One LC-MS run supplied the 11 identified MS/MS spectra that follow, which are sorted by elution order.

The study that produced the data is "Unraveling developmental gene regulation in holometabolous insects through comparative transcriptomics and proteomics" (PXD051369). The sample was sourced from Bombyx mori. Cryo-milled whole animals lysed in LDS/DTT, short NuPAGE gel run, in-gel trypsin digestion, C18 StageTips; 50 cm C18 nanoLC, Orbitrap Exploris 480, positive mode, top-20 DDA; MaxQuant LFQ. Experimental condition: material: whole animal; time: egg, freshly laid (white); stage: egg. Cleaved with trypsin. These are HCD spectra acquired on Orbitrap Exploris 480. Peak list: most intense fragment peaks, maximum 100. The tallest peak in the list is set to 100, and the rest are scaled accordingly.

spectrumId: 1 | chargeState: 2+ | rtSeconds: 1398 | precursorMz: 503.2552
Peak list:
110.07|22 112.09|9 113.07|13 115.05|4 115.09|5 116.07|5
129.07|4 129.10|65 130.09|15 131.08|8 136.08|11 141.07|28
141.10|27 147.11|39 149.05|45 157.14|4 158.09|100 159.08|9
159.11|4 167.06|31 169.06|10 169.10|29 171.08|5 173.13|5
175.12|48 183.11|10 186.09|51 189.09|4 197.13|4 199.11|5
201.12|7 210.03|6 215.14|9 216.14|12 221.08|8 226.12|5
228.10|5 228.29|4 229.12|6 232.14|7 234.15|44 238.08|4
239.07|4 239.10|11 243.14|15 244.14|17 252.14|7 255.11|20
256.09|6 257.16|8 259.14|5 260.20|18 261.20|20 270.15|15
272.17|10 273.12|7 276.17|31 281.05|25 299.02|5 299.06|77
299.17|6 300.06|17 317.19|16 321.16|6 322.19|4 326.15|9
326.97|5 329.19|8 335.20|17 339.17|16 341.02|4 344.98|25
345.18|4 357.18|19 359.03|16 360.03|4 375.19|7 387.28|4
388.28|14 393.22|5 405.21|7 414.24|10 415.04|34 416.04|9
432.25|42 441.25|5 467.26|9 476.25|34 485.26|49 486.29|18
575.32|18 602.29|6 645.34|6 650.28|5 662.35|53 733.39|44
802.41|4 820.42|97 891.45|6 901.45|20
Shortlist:
* NASASVAETR, 99%
Peak labels: 112.09 [Imm-R-NH3]; 158.09 [a2+]; 169.06 [b2-NH3+]; 175.12 [y1+]; 186.09 [b2+]; 255.11 [b3-H2O+]; 256.09 [b3-NH3+]; 259.14 [y2-NH3+]; 273.12 [b3+]; 276.17 [y2+]; 326.15 [b4-H2O+]; 345.18 [int. SASV]; 405.21 [y3+]; 476.25 [y4+]; 575.32 [y5+]; 662.35 [y6+]; 733.39 [y7+]; 802.41 [y8-H2O+]; 820.42 [y8+]; 891.45 [y9+]

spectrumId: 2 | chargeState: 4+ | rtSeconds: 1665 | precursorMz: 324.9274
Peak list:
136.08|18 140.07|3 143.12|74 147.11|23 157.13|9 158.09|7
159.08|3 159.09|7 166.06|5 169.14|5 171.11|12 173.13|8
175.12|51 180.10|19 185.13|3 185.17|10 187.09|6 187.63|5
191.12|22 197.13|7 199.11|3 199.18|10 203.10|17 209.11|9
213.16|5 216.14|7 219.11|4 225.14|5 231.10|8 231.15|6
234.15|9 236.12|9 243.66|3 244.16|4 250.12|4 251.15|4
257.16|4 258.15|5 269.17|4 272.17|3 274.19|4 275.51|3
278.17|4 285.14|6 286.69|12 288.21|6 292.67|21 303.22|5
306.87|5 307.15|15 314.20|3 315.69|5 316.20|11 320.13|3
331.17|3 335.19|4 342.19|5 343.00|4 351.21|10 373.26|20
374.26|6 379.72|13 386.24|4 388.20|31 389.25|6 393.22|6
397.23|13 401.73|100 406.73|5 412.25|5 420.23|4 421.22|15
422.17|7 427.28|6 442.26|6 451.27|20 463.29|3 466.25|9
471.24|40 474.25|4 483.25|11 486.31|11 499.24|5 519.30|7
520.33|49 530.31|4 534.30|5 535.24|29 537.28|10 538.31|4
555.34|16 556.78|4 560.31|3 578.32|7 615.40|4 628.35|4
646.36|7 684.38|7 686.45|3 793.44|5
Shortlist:
* IAFGDSKDKTSK, 90%
Peak labels: 147.11 [y1+]; 157.13 [a2+]; 159.09 [y3-H2O++]; 185.13 [b2+]; 216.14 [y2-H2O+]; 234.15 [y2+]; 335.19 [y3+]; 397.23 [y7++]; 463.29 [y4+]; 474.25 [y9-H2O++]; 483.25 [y9++]; 556.78 [y10++]; 560.31 [y5-H2O+]; 578.32 [y5+]; 793.44 [y7+]

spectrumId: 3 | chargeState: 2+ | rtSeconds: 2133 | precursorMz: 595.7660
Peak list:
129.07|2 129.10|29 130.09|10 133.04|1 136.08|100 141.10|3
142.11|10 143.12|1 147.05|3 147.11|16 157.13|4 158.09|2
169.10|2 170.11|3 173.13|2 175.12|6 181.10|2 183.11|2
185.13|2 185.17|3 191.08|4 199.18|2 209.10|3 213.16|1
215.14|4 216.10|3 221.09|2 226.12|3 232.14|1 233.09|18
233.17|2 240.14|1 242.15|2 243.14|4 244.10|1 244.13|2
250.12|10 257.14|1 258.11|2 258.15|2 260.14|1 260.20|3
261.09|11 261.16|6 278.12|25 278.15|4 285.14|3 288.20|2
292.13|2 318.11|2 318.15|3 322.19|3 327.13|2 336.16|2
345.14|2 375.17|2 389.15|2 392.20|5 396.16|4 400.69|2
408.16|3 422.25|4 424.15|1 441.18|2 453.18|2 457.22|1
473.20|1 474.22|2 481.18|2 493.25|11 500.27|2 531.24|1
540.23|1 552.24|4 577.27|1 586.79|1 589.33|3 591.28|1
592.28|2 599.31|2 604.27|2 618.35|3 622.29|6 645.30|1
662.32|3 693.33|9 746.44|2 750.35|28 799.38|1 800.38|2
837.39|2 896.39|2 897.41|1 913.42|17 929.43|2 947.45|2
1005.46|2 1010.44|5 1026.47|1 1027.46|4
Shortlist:
* YNYGAETNMK, 99%
Peak labels: 129.07 [int. GA]; 129.10 [y1-H2O+]; 130.09 [y1-NH3+]; 136.08 [Imm-Y]; 147.11 [y1+]; 216.10 [int. TN]; 221.09 [int. YG]; 250.12 [a2+]; 258.11 [int. GAE]; 260.14 [y2-H2O+]; 261.09 [b2-NH3+]; 278.12 [b2+]; 278.15 [y2+]; 292.13 [int. YGA]; 375.17 [y3-NH3+]; 392.20 [y3+]; 424.15 [b3-NH3+]; 441.18 [b3+]; 457.22 [y8++]; 481.18 [b4-NH3+]; 493.25 [y4+]; 604.27 [y5-H2O+]; 622.29 [y5+]; 693.33 [y6+]; 750.35 [y7+]; 896.39 [y8-NH3+]; 913.42 [y8+]; 1010.44 [y9-NH3+]; 1027.46 [y9+]

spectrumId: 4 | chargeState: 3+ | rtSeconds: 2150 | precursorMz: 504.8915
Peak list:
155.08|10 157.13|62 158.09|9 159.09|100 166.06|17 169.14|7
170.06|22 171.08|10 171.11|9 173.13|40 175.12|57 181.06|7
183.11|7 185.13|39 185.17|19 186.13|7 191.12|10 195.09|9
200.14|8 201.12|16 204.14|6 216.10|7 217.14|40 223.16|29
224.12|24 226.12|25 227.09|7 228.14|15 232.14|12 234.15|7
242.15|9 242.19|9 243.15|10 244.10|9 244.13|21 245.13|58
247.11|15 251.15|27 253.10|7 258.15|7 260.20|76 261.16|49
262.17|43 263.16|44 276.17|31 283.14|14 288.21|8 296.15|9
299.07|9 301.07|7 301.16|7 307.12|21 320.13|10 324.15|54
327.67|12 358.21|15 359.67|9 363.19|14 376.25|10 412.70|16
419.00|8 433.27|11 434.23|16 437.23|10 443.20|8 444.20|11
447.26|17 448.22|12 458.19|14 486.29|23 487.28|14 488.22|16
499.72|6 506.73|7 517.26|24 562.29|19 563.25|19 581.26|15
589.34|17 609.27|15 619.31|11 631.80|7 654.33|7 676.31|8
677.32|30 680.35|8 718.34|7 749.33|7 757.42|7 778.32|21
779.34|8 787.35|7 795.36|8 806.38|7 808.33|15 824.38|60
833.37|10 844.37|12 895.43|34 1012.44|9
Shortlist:
* WHLNEDHM(+15.99)ATDK, 99%
Peak labels: 159.09 [Imm-W]; 244.13 [y2-H2O+]; 296.15 [a2+]; 324.15 [b2+]; 327.67 [y6-CH4SO++]; 359.67 [y6++]; 363.19 [y3+]; 434.23 [y4+]; 437.23 [b3+]; 458.19 [b7-NH3++]; 563.25 [y5-H2O+]; 581.26 [y5+]; 718.34 [y6+]; 778.32 [b6-NH3+]; 795.36 [b6+]; 833.37 [y7+]; 1012.44 [y9-CH4SO+]

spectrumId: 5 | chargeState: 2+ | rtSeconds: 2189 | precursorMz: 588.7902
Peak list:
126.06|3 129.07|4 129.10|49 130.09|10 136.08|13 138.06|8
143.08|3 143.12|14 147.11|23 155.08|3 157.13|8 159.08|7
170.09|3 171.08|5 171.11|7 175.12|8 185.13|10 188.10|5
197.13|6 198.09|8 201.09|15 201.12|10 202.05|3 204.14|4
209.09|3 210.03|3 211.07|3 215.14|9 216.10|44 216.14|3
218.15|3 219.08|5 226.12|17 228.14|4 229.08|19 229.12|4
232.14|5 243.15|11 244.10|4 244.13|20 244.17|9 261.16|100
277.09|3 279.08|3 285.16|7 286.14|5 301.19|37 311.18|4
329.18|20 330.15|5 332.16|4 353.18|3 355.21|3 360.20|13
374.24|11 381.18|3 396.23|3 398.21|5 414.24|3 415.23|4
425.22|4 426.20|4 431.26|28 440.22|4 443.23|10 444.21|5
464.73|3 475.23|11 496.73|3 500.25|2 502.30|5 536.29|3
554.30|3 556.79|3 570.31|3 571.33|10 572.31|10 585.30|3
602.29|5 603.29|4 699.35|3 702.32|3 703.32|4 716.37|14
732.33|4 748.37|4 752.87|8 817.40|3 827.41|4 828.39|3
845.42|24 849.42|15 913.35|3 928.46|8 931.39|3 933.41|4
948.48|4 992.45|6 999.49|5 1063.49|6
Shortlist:
* IAM(+15.99)EQLDQGR, 90%
Peak labels: 157.13 [a2+]; 175.12 [y1+]; 185.13 [b2+]; 232.14 [y2+]; 332.16 [b3+]; 360.20 [y3+]; 464.73 [y8-CH4SO++]; 475.23 [y4+]; 496.73 [y8++]; 556.79 [parent-CH4SO++]; 570.31 [y5-H2O+]; 699.35 [y6-NH3+]; 716.37 [y6+]; 827.41 [y7-H2O+]; 828.39 [y7-NH3+]; 845.42 [y7+]; 928.46 [y8-CH4SO+]; 992.45 [y8+]; 999.49 [y9-CH4SO+]; 1063.49 [y9+]

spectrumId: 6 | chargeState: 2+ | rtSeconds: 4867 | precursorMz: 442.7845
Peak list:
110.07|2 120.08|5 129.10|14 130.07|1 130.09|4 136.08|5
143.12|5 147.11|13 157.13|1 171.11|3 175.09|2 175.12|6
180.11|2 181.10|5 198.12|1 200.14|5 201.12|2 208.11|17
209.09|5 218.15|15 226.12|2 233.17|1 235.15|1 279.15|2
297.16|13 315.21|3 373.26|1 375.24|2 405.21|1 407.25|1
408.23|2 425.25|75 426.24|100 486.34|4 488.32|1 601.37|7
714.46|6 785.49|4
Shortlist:
* VAIDIVVR, 90%
Peak labels: 143.12 [a2+]; 171.11 [b2+]; 175.12 [y1+]; 373.26 [y3+]; 486.34 [y4+]; 601.37 [y5+]; 714.46 [y6+]; 785.49 [y7+]

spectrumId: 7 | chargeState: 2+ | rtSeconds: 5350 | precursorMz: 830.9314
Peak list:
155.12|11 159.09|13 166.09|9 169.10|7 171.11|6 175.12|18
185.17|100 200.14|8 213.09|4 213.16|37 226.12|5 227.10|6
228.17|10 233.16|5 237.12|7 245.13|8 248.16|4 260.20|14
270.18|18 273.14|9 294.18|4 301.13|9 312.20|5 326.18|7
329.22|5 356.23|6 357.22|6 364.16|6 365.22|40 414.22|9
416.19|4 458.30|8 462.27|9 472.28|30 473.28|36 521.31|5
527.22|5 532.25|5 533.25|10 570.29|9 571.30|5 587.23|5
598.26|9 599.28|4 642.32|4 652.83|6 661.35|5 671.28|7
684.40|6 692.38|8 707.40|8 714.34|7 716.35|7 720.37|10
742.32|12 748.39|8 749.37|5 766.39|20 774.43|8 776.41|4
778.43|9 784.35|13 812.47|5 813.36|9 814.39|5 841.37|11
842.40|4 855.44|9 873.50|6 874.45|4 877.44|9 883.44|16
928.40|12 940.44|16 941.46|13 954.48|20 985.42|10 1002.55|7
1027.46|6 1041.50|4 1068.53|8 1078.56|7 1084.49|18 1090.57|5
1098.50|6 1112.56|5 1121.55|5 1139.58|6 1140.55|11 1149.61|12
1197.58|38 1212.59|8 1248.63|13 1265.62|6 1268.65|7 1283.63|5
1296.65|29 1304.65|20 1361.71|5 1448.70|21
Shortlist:
* VIGSPEHYAWGVKAF, 99%
Peak labels: 159.09 [Imm-W]; 166.09 [y1+]; 171.11 [int. IG]; 185.17 [a2+]; 200.14 [int. KA]; 213.16 [b2+]; 227.10 [int. PE]; 228.17 [int. VK]; 237.12 [y2+]; 270.18 [b3+]; 273.14 [int. HY-CO]; 301.13 [int. HY]; 329.22 [a4+]; 356.23 [int. GVKA]; 357.22 [b4+]; 364.16 [int. PEH]; 365.22 [y3+]; 414.22 [int. AWGV]; 521.31 [y5+]; 527.22 [int. PEHY]; 598.26 [int. PEHYA]; 652.83 [y11++]; 692.38 [a7+]; 707.40 [y6+]; 716.35 [y13-NH3++]; 720.37 [b7+]; 748.39 [b14++]; 778.43 [y7+]; 784.35 [int. PEHYAW]; 855.44 [a8+]; 883.44 [b8+]; 954.48 [b9+]; 1078.56 [y9+]; 1112.56 [a10+]; 1140.55 [b10+]; 1197.58 [b11+]; 1268.65 [a12+]; 1296.65 [b12+]; 1304.65 [y11+]; 1448.70 [y13+]

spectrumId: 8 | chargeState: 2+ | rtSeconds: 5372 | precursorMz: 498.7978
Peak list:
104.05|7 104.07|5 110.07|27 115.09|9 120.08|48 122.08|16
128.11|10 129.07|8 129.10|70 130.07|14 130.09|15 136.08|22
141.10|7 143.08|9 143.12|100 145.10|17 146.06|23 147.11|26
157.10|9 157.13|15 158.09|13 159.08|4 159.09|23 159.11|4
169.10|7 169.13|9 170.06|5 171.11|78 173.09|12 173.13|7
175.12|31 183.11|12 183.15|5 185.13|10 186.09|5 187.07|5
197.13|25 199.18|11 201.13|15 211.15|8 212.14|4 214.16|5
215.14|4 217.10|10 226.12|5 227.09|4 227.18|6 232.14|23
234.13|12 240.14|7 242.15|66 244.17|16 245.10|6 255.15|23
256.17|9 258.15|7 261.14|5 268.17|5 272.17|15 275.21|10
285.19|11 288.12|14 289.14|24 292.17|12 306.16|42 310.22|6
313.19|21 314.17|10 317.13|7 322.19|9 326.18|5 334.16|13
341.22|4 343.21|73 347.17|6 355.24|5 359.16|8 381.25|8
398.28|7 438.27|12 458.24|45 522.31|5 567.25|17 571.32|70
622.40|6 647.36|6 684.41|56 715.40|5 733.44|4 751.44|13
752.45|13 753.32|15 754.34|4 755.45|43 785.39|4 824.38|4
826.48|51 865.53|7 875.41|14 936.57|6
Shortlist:
* GLAALLDAPR, 99%
Peak labels: 115.09 [int. AA-CO]; 141.10 [int. AP-CO]; 143.08 [int. AA]; 143.12 [a2+]; 157.13 [int. LA-CO]; 158.09 [y1-NH3+]; 159.08 [int. DA-CO]; 169.10 [int. AP]; 171.11 [b2+]; 175.12 [y1+]; 185.13 [int. LA]; 187.07 [int. DA]; 199.18 [int. LL-CO]; 214.16 [a3+]; 227.18 [int. LL]; 242.15 [b3+]; 255.15 [y2-NH3+]; 256.17 [int. LAA]; 272.17 [y2+]; 285.19 [a4+]; 313.19 [b4+]; 343.21 [y3+]; 458.24 [y4+]; 571.32 [y5+]; 684.41 [y6+]; 755.45 [y7+]; 826.48 [y8+]

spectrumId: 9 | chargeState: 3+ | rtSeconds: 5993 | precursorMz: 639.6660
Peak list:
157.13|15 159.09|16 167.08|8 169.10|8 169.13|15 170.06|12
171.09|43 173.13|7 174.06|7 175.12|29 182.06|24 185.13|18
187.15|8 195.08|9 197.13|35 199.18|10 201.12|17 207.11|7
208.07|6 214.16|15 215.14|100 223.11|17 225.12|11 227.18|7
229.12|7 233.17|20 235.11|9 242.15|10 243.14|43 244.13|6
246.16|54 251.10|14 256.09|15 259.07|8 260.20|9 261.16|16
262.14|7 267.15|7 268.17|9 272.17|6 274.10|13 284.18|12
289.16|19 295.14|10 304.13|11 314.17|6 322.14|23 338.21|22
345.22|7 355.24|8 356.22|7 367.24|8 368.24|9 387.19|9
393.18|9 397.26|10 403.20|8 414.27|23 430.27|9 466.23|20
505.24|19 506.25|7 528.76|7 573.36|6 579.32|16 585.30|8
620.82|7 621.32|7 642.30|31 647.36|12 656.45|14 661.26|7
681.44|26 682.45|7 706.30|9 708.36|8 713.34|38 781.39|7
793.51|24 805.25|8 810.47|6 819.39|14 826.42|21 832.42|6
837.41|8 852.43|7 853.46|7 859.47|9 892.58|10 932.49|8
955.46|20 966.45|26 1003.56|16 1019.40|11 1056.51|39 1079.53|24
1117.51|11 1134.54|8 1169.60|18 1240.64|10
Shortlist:
* EILASYALTEIAHGSDAR, 99%
Peak labels: 175.12 [y1+]; 215.14 [a2+]; 225.12 [b2-H2O+]; 243.14 [b2+]; 246.16 [y2+]; 256.09 [int. SDA-H2O]; 274.10 [int. SDA]; 304.13 [int. ASY-H2O]; 314.17 [int. EIA]; 322.14 [int. ASY]; 338.21 [b3-H2O+]; 356.22 [b3+]; 393.18 [int. ASYA]; 505.24 [y5+]; 528.76 [y10++]; 585.30 [y11++]; 620.82 [y12++]; 621.32 [y12++ isotope]; 642.30 [y6+]; 713.34 [y7+]; 781.39 [y15++]; 826.42 [y8+]; 955.46 [y9+]; 1056.51 [y10+]; 1169.60 [y11+]; 1240.64 [y12+]

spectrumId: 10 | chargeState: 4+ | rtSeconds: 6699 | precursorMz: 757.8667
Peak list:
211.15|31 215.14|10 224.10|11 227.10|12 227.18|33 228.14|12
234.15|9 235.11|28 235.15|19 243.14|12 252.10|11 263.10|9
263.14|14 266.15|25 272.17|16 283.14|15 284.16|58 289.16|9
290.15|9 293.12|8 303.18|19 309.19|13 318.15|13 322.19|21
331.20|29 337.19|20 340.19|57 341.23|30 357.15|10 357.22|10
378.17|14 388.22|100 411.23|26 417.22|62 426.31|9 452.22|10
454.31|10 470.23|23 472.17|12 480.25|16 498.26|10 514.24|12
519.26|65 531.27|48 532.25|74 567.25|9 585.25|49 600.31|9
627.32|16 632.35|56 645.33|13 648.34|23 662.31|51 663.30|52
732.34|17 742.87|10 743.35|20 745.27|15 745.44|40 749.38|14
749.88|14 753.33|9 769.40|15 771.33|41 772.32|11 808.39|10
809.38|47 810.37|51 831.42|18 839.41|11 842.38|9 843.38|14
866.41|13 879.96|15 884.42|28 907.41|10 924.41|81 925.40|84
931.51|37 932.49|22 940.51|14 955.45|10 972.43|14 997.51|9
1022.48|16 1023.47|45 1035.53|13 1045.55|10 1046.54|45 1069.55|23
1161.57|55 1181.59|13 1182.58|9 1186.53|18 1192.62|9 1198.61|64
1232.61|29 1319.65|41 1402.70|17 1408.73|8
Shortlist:
* LLNIKNDEEEPLEASFYVDFMNNQR, 99%
Peak labels: 227.18 [b2+]; 303.18 [y2+]; 340.19 [int. EPL]; 341.23 [b3+]; 378.17 [int. YVD]; 411.23 [int. PLEA]; 417.22 [y3+]; 426.31 [a4+]; 454.31 [b4+]; 498.26 [int. PLEAS]; 514.24 [y4-NH3+]; 531.27 [y4+]; 585.25 [y9-NH3++]; 645.33 [int. PLEASF]; 648.34 [b11++]; 662.31 [y5+]; 769.40 [b13++]; 809.38 [y6+]; 907.41 [y15-NH3++]; 924.41 [y7+]; 940.51 [b8+]; 1023.47 [y8+]; 1069.55 [b9+]; 1186.53 [y9+]; 1198.61 [b10+]; 1408.73 [b12+]

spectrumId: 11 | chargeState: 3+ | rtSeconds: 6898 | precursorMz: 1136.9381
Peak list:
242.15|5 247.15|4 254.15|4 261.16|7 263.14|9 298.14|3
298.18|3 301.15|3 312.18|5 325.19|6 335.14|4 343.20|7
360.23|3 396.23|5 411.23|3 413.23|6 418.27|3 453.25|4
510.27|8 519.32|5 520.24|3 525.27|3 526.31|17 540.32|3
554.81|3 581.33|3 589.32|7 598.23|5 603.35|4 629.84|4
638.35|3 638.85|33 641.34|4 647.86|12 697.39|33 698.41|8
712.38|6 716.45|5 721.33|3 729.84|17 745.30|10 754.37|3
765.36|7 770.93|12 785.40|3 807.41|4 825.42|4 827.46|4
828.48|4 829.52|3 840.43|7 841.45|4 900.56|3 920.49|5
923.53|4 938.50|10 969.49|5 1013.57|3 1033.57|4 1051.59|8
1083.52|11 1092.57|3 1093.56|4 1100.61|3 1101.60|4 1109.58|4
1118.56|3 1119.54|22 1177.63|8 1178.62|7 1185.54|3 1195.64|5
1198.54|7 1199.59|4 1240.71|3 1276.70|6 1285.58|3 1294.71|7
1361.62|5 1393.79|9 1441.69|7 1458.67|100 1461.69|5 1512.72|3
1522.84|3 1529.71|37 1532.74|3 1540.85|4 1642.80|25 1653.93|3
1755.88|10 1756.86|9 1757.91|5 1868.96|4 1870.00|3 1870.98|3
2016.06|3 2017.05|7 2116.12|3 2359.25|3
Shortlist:
* ALGTAGGPEALIGSVVFLILAPYDNEQADLTHR, 99%
Peak labels: 242.15 [b3+]; 247.15 [int. VF]; 261.16 [int. FL]; 298.14 [int. PEA]; 312.18 [y2+]; 325.19 [b4-H2O+]; 343.20 [b4+]; 360.23 [int. VFL]; 396.23 [b5-H2O+]; 411.23 [int. PEAL]; 413.23 [y3+]; 453.25 [b6-H2O+]; 510.27 [b7-H2O+]; 526.31 [y4+]; 581.33 [int. PEALIG]; 641.34 [y5+]; 712.38 [y6+]; 721.33 [y12-NH3++]; 729.84 [y12++]; 754.37 [b9+]; 765.36 [y13++]; 807.41 [b10-H2O+]; 825.42 [b10+]; 840.43 [y7+]; 920.49 [b11-H2O+]; 938.50 [b11+]; 969.49 [y8+]; 1033.57 [b12-H2O+]; 1051.59 [b12+]; 1083.52 [y9+]; 1177.63 [b14-H2O+]; 1195.64 [b14+]; 1198.54 [y10+]; 1276.70 [b15-H2O+]; 1294.71 [b15+]; 1361.62 [y11+]; 1393.79 [b16+]; 1458.67 [y12+]; 1522.84 [b17-H2O+]; 1529.71 [y13+]; 1540.85 [b17+]; 1642.80 [y14+]; 1653.93 [b18+]; 1755.88 [y15+]; 1868.96 [y16+]